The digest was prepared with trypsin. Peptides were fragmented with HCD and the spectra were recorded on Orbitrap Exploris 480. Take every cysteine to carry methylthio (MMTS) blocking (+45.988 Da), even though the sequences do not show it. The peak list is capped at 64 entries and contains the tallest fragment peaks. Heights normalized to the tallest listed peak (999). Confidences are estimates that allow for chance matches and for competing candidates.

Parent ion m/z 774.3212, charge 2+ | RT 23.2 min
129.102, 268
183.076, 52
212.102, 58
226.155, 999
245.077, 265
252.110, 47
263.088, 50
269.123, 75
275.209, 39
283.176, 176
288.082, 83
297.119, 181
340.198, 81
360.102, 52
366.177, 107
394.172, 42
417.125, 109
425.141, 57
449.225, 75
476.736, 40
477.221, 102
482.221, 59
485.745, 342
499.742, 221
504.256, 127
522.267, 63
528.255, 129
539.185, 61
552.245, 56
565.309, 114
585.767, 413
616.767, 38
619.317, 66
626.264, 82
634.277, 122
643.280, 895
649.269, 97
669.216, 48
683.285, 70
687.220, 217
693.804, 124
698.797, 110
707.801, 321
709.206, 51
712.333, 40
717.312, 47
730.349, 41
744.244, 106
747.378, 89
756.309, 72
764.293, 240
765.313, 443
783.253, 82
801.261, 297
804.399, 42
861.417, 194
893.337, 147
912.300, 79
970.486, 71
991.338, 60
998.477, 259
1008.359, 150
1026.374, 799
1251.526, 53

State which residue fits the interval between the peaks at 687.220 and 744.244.
It works out to 57.024, which fits glycine (G) (residue mass 57.021).

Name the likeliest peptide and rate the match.
[-17.0265]-QAGGPKPQGGHGDDED
Chance of being right: 99%
Competing matches: none close

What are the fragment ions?
263.088 y2, 687.220 y6, 744.244 y7, 801.261 y8, 1026.374 y10, 1251.526 y12, 626.264 y12^2+, 683.285 y14^2+, 183.076 b2, 297.119 b4, 394.172 b5, 522.267 b6, 619.317 b7, 747.378 b8, 804.399 b9, 861.417 b10, 998.477 b11, 499.742 b11^2+, 528.255 b12^2+, 585.767 b13^2+, 643.280 b14^2+, 707.801 b15^2+, 245.077 y2-H2O, 360.102 y3-H2O, 669.216 y6-H2O, 783.253 y8-H2O, 912.300 y9-NH3, 1008.359 y10-H2O, 504.256 b6-H2O, 730.349 b8-NH3, 634.277 b14-H2O^2+, 698.797 b15-H2O^2+, 212.102 a3, 269.123 a4, 366.177 a5, 970.486 a11, 765.313 parent-H2O^2+, 226.155 int(PK), 252.110 int(GGH), 283.176 int(GPK), 288.082 int(GDD), 340.198 int(GGPK), 417.125 int(GDDE), 425.141 int(HGDD), 477.221 int(PQGGH), 565.309 int(PKPQGG)

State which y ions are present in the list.
y2, y6, y7, y8, y10, y12 and y14.

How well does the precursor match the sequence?
The theoretical m/z is 774.3215, which gives an error of -0.4 ppm.